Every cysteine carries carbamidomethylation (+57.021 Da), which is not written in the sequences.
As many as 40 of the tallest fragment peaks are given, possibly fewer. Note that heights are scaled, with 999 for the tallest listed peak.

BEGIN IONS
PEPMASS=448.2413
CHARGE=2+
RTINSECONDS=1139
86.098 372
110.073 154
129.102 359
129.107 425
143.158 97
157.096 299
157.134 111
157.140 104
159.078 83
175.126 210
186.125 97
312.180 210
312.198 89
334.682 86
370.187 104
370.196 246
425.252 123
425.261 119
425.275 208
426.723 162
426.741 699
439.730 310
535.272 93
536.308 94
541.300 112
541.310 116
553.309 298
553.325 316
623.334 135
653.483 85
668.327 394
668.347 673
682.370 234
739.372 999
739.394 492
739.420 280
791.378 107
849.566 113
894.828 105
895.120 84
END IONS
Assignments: 86.098 immonium L/I, 110.073 immonium H, 129.102 a1, 157.096 b1, 312.180 y2, 334.682 y5(2+), 370.196 y6(2+), 425.261 y3, 439.730 prec-NH3(2+), 553.325 y4, 668.347 y5, 739.394 y6
Best candidate: (carb)-LADQLHR
Confidence: 85%
Alternative assignments: none
Chemical formula: C37H62N14O12
Precursor error: +1.0 ppm
Matched intensity: 39%
Source protein: UvrABC system protein A (Q8GMI3)
Taxon: Streptomyces globisporus
Precursor neutral mass: 894.468 Da
Residues whose order the peaks leave open: H6-R7

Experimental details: This one is from Streptomyces globisporus. Streptomyces isolates from the rhizosphere of wild medicinal plants are screened for novel bioactive compounds, with shotgun proteomics used to support discovery and characterization. Isolates were grown in ISP-4 broth for three days and their intracellular proteins were profiled. Recorded for this sample: material: mycelium; setting: rhizosphere isolate of wild medicinal plants; medium: ISP-4 broth; time: 3 days growth; extract: intracellular proteins, tryptic digest. Peptides were generated by digestion with trypsin. Data acquired on TripleTOF 5600.